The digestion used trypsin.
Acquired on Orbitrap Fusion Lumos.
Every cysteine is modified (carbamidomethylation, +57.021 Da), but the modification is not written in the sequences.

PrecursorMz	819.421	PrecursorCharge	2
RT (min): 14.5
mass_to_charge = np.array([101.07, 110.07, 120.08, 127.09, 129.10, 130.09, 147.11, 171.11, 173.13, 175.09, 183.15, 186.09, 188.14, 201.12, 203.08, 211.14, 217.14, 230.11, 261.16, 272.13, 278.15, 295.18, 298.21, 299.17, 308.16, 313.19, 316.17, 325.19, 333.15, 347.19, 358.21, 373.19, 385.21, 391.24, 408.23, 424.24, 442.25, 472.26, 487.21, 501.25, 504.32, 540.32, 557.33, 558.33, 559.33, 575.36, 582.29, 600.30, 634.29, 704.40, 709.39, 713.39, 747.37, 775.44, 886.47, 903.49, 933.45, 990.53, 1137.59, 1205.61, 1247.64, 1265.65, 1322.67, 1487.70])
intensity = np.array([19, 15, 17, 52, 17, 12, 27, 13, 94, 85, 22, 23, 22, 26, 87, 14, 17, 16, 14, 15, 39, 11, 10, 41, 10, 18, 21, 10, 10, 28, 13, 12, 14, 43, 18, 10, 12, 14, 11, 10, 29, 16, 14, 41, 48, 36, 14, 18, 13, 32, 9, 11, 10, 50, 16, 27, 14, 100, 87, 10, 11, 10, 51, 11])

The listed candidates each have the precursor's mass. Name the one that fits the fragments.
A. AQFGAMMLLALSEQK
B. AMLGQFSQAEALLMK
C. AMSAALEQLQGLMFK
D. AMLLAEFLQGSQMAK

B. Counting the matched b and y ions gives 1 for A, 16 for B, 2 for C and 4 for D.

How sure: confident, 99%
Annotated peaks: 147.11: y1 +K, 278.15: y2 +M, 391.24: y3 +L, 504.32: y4 +L, 575.36: y5 +A, 704.40: y6 +E, 775.44: y7 +A, 903.49: y8 +Q, 990.53: y9 +S, 1137.59: y10 +F, 1265.65: y11 +Q, 1322.67: y12 +G, 203.08: b2 +AM, 316.17: b3 +L, 373.19: b4 +G, 501.25: b5 +Q, 129.10: y1-H2O, 130.09: y1-NH3, 558.33: y5-NH3, 886.47: y8-NH3, 1247.64: y11-H2O, 709.39: y13-H2O(2+), 175.09: a2, 171.11: LG internal, 186.09: GQ internal, 272.13: AEA internal, 298.21: ALL internal, 299.17: LGQ internal, 333.15: GQF internal, 358.21: LLM internal, 385.21: AEAL internal, 101.07: Imm-Q, 120.08: Imm-F